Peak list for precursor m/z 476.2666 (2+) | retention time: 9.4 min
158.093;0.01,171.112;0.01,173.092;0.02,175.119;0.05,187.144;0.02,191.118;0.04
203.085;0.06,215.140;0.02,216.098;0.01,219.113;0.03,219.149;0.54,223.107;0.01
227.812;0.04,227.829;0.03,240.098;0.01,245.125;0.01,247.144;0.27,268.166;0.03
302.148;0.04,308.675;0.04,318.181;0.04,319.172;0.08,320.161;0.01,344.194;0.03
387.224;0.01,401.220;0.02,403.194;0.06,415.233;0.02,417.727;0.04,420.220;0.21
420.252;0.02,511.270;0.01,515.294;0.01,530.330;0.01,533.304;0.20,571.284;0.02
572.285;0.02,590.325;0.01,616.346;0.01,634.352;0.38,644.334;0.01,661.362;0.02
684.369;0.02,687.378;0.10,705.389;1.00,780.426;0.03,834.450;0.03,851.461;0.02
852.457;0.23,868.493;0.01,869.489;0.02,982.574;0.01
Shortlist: {"VFATITGSR": "99%"}
Modified residues: none; Chemical formula: C42H70N12O13; Theoretical neutral mass: 950.5185 Da; Precursor mass error: +0.1 ppm; Order not fixed by the main ion series: G7-S8
Explained peaks:
158.093;0.01 y1-NH3,171.112;0.01 ?,173.092;0.02 internal AT,175.119;0.05 y1,187.144;0.02 internal TI-CO,191.118;0.04 internal FA-CO
203.085;0.06 ?,215.140;0.02 internal TI,216.098;0.01 ?,219.113;0.03 internal FA,219.149;0.54 a2,223.107;0.01 ?
227.812;0.04 ?,227.829;0.03 ?,240.098;0.01 ?,245.125;0.01 y2-NH3,247.144;0.27 b2,268.166;0.03 ?
302.148;0.04 y3-NH3,308.675;0.04 y6-H2O²⁺,318.181;0.04 b3,319.172;0.08 y3,320.161;0.01 internal FAT,344.194;0.03 y7-H2O²⁺
387.224;0.01 internal ATIT,401.220;0.02 b4-H2O,403.194;0.06 y4-NH3,415.233;0.02 ?,417.727;0.04 y8-H2O²⁺,420.220;0.21 y4
420.252;0.02 ?,511.270;0.01 ?,515.294;0.01 y5-H2O,530.330;0.01 ?,533.304;0.20 y5,571.284;0.02 ?
572.285;0.02 ?,590.325;0.01 ?,616.346;0.01 y6-H2O,634.352;0.38 y6,644.334;0.01 ?,661.362;0.02 ?
684.369;0.02 ?,687.378;0.10 y7-H2O,705.389;1.00 y7,780.426;0.03 ?,834.450;0.03 y8-H2O,851.461;0.02 ?
852.457;0.23 y8,868.493;0.01 ?,869.489;0.02 ?,982.574;0.01 ?

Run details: The digesting enzyme was trypsin. Tandem mass spectra were obtained on Orbitrap Exploris 240.